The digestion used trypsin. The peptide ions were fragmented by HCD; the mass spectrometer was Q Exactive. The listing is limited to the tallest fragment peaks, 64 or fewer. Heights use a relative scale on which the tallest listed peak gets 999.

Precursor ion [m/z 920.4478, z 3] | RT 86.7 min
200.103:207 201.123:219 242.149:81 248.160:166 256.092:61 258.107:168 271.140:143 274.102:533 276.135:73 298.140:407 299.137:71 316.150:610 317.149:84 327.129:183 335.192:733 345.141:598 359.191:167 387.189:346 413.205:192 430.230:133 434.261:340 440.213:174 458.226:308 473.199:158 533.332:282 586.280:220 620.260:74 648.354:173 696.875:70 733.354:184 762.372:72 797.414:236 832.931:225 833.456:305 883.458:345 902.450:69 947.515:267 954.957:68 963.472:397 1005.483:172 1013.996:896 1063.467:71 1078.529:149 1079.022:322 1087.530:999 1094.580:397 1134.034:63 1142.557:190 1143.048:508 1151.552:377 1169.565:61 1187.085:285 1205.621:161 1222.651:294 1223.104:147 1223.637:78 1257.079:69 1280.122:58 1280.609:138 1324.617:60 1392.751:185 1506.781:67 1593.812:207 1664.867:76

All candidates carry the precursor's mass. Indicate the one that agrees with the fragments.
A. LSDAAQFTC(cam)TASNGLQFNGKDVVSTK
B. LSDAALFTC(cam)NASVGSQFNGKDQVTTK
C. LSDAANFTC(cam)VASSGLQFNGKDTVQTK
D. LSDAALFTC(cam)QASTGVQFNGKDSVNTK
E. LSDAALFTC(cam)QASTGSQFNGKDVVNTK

A = LSDAAQFTC(cam)TASNGLQFNGKDVVSTK.

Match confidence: 0.99
Matched peaks: 200.10 = internal-AQ | 201.12 = b2 | 242.15 = internal-LQ | 248.16 = y2 | 256.09 = internal-SDA-H2O | 258.11 = internal-DAA | 271.14 = internal-AAQ | 274.10 = internal-SDA | 276.14 = internal-QF | 298.14 = b3-H2O | 316.15 = b3 | 335.19 = y3 | 345.14 = internal-SDAA | 359.19 = a4 | 387.19 = b4 | 430.23 = a5 | 434.26 = y4 | 440.21 = b5-H2O | 458.23 = b5 | 533.33 = y5 | 586.28 = b6 | 648.35 = y6 | 696.88 = y13 2+ | 733.35 = b7 | 797.41 = y15 2+ | 832.93 = y16 2+ | 883.46 = y17 2+ | 947.52 = y9 | 954.96 = y18-NH3 2+ | 963.47 = y18 2+ | 1005.48 = y19-NH3 2+ | 1014.00 = y19 2+ | 1078.53 = y20-H2O 2+ | 1079.02 = y20-NH3 2+ | 1087.53 = y20 2+ | 1094.58 = y10 | 1142.56 = y21-H2O 2+ | 1143.05 = y21-NH3 2+ | 1151.55 = y21 2+ | 1187.09 = y22 2+ | 1205.62 = y11-NH3 | 1222.65 = y11 | 1280.12 = y24 2+ | 1392.75 = y13 | 1506.78 = y14 | 1593.81 = y15 | 1664.87 = y16